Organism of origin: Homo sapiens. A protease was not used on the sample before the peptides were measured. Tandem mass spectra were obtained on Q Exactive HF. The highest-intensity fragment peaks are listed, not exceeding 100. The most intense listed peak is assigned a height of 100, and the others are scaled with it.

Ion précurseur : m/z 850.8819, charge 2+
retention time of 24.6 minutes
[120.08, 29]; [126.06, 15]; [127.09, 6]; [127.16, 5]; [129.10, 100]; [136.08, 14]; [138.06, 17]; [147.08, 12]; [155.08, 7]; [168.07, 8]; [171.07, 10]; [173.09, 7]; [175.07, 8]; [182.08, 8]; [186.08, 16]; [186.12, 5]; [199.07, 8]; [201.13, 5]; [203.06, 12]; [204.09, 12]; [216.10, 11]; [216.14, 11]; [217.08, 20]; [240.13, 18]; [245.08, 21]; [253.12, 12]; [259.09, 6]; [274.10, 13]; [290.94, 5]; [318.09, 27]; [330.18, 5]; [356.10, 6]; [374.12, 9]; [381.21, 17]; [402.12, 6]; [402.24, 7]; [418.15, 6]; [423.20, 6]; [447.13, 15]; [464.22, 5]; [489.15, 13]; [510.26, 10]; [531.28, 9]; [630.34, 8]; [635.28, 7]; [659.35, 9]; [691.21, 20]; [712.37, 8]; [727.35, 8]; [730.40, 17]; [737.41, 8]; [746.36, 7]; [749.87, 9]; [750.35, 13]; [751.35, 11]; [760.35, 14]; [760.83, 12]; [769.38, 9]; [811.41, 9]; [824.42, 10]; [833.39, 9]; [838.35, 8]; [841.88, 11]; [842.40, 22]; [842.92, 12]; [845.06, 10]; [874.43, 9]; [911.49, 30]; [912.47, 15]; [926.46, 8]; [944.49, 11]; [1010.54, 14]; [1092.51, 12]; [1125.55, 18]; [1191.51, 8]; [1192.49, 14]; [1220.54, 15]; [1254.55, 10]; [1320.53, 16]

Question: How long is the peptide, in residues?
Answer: The peptide has 15 residues.

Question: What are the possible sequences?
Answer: SDDEEDVSSKVEKAY
Certainty: almost certain

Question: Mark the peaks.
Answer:
136.08 immonium Y
175.07 a2
182.08 y1
203.06 b2
253.12 y2
374.12 int. DEE
381.21 y3
447.13 b4
489.15 int. DDEE
510.26 y4
691.21 b6
737.41 y6
751.35 b14-H2O++
760.35 b14++
841.88 parent-H2O++
911.49 y8
1010.54 y9
1191.51 b11
1320.53 b12